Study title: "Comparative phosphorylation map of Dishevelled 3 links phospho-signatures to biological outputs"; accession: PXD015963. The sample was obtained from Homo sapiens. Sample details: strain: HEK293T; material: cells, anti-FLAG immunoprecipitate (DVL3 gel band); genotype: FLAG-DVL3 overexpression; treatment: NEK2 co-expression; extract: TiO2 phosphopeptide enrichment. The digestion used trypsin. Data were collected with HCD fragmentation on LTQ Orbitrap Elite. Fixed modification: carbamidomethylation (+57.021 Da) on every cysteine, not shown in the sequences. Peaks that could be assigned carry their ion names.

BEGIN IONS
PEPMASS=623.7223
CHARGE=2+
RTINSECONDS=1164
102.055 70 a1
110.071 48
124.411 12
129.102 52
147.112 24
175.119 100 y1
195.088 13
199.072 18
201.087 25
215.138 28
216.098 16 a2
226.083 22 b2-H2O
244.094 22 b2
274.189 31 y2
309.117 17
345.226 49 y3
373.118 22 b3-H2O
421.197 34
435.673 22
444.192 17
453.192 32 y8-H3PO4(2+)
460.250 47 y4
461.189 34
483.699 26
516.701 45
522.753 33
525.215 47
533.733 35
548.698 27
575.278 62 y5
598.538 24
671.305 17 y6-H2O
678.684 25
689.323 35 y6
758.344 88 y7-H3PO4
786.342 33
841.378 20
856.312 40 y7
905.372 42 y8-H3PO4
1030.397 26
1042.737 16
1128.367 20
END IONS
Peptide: ENM[Oxidation]S[Phospho]NDDAVR [firm]
Elemental formula: C43H72N15O24PS; Intensity explained: 49%; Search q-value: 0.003; Specificity: one end was not made by the enzyme